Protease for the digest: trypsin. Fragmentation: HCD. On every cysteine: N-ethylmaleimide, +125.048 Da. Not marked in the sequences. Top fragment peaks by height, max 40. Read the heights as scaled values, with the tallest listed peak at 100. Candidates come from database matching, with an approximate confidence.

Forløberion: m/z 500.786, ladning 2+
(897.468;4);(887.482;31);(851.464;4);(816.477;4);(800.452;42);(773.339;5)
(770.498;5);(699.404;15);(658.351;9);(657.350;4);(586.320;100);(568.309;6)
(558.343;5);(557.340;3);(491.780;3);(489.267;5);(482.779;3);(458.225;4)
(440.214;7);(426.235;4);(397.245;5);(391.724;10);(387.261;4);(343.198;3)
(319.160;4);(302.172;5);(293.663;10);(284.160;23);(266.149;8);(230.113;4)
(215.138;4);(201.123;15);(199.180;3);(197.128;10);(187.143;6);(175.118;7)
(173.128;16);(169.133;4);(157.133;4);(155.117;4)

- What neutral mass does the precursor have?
  The m/z less the proton mass (1.00728), all multiplied by 2, is 999.557 Da.

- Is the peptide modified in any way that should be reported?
  Negative.

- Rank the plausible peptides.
  LSTLPGLGDK
Probability correct: 99%

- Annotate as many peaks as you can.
  a2 at 173.128; int. TL-28 at 187.143; int. TL-18 at 197.128; b2 at 201.123; int. TL at 215.138; b3-18 at 284.160; y6^2 at 293.663; b3 at 302.172; y3 at 319.160; y8-18^2 at 391.724; b4-18 at 397.245; int. PGLGD at 440.214; y5 at 489.267; precursor-18^2 at 491.780; y6-18 at 568.309; y6 at 586.320; y7 at 699.404; y8 at 800.452; y9 at 887.482

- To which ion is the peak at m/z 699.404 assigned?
  The peak at m/z 699.404 is assigned to y7, which represents the last 7 residues (LPGLGDK), charge 1+.